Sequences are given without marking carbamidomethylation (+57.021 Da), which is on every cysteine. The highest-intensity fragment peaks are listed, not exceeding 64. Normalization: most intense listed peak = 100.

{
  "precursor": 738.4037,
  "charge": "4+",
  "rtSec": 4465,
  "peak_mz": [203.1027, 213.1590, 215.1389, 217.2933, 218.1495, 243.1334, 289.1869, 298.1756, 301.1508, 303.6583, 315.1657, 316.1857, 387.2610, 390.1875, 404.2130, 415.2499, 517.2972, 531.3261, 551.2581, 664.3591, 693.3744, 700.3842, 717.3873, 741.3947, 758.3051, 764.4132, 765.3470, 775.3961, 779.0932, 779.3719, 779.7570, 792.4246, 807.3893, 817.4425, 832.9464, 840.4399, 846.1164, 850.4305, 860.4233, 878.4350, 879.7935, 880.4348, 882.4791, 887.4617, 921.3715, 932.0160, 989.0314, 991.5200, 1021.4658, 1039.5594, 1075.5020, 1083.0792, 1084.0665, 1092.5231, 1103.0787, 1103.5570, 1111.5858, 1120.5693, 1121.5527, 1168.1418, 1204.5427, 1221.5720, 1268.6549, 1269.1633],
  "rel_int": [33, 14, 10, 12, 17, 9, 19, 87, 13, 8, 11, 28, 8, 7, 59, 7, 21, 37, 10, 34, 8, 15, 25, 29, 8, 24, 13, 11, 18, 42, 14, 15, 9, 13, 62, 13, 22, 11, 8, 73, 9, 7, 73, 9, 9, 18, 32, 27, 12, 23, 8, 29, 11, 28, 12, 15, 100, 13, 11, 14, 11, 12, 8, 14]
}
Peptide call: TTLVSNLGSTNVVHQALIRNDADIAATR
Chance of being right: 0.90
Modified residues: none; Molecular formula: C124H212N40O43; Theoretical neutral mass: 2949.5632 Da; Precursor mass error: +7.6 ppm; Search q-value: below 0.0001; Source protein: Osmoprotectant ABC transporter substrate-binding protein (IGS65_007395, A0AAX1K1X3); Residues: 67-94; Measured neutral mass: 2949.586 Da
Interpreted peaks: 1111.5858 [y21^2+], 298.1756 [b3-H2O], 882.4791 [y16^2+], 832.9464 [y15^2+], 531.3261 [y5], 203.1027 [b2], 989.0314 [y18^2+], 1083.0792 [y20^2+], 741.3947 [y21^3+], 316.1857 [b3], 717.3873 [y7], 764.4132 [y14^2+], 1039.5594 [y19^2+], 846.1164 [y24^3+], 779.0932 [y22^3+], 932.0160 [y17^2+], 700.3842 [y13^2+], 1269.1633 [y24^2+ isotope], 1168.1418 [y22^2+], 213.1590 [int LV], 301.1508 [int VSN], 1103.0787 [y21-NH3^2+], 315.1657 [y6-NH3^2+], 215.1389 [int TL], 693.3744 [y19^3+], 387.2610 [a4], 1268.6549 [y24^2+], 415.2499 [b4]

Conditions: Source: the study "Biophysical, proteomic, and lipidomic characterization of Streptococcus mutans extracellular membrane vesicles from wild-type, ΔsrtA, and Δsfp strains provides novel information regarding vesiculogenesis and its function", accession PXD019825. The sample material stems from Streptococcus mutans serotype C. The sample: material: cytoplasmic membrane; medium: Terleckyj defined medium; genotype: wild type. The proteins had been digested by trypsin. Mass spectrometer: Q Exactive HF.